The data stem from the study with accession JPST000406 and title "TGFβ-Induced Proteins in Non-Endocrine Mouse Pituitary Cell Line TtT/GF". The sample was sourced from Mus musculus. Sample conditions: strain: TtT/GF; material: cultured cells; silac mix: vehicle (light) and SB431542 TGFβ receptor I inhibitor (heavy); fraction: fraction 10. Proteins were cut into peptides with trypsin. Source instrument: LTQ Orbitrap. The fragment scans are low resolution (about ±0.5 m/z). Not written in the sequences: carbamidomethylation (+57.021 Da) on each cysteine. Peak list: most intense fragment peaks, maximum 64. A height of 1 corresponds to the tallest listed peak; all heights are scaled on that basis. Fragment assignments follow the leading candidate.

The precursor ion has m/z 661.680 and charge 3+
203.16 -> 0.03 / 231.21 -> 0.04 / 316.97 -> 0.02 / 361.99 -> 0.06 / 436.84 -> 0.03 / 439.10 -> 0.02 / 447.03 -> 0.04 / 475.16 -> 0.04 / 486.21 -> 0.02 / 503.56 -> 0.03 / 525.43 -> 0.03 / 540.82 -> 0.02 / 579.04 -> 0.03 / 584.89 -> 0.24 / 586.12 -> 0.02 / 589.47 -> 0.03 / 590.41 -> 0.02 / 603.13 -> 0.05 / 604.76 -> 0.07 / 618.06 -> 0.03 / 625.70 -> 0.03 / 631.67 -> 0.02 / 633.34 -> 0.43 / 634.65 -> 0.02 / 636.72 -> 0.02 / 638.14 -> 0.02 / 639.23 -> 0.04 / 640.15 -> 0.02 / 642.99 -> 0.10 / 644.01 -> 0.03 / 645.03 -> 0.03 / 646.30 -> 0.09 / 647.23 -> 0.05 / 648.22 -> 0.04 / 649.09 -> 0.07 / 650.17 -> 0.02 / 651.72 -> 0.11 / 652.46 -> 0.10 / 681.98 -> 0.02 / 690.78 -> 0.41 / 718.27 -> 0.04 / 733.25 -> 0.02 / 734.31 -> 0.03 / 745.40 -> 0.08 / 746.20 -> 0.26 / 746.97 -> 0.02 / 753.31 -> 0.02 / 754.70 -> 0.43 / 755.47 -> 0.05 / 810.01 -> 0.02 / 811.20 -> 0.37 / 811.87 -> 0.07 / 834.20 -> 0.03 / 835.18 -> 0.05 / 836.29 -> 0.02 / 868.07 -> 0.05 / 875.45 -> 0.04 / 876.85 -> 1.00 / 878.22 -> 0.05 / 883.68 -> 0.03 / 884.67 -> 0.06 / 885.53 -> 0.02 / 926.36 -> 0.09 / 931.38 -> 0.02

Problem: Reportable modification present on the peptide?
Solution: Yes, this peptide carries a heavy SILAC label on K15 and a heavy SILAC label on R18.

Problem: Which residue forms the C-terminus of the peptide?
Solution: The residue is arginine (R).

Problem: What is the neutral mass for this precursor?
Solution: The m/z less the proton mass (1.00728), all multiplied by 3, is 1982.018 Da.

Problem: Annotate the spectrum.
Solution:
525.43 → y4
633.34 → y12++
690.78 → y13++
754.70 → y14++
811.20 → y15++
876.85 → y16++
926.36 → y17++
231.21 → b2
475.16 → b4
718.27 → b6
203.16 → a2
746.20 → y14-H2O++ or y14-NH3++

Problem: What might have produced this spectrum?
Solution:
1) MVMIQDGPQNTGADK(+6.02)PLR(+6.02), 0.99

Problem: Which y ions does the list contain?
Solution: y4, y12, y13, y14, y15, y16 and y17.

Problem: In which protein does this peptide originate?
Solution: Far upstream element-binding protein 1 (Fubp1, Q91WJ8), residues 215 to 232.